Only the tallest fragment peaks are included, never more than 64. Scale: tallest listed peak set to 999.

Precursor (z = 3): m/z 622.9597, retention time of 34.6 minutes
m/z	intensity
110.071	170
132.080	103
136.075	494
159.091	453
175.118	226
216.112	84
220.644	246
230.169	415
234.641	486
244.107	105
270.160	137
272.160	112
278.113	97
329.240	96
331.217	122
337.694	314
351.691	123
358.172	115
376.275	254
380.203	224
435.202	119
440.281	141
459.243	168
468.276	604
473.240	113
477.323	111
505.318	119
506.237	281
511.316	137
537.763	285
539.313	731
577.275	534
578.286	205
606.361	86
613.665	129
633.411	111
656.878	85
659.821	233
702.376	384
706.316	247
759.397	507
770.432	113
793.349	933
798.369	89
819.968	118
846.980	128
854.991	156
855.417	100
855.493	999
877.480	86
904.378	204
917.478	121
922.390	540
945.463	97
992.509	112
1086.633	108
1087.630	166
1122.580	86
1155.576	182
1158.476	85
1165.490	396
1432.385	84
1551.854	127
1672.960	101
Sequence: [TMT6plex]-THAYGWESEAAMER
Match confidence: 99%
Modifications: a TMT 6/10/11-plex tag on the N-terminus; Molecular formula: C78[13C]4H120N21[15N]O26S; Monoisotopic mass: 1865.8569 Da; Intensity explained: 62%; Cleavages seen: 12 of 13; Protein match: cysteine desulfurase (NFS1, A0ABI7ZVE7); Residues: 92-105; Organism: Felis catus; Residues whose order the peaks leave open: M12-E13
Identified fragments:
y1: 175.12
y3: 435.20
y4: 506.24
y5: 577.28
y6: 706.32
y7: 793.35
y8: 922.39
y10: 1165.49
b1: 331.22
b2: 468.28
b2++: 234.64
b3: 539.31
b3++: 270.16
b4: 702.38
b4++: 351.69
b5: 759.40
b5++: 380.20
b6++: 473.24
b7++: 537.76
y8-H2O: 904.38
a2: 440.28
a3: 511.32
int(GW-CO): 216.11
int(GW): 244.11
Imm-H: 110.07
Imm-Y: 136.08
Imm-W: 159.09
tag ion: 230.17

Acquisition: Source organism: Felis catus. Sample conditions: material: kidney medulla. The proteins had been digested by trypsin. For these measurements the instrument was Orbitrap Fusion Lumos.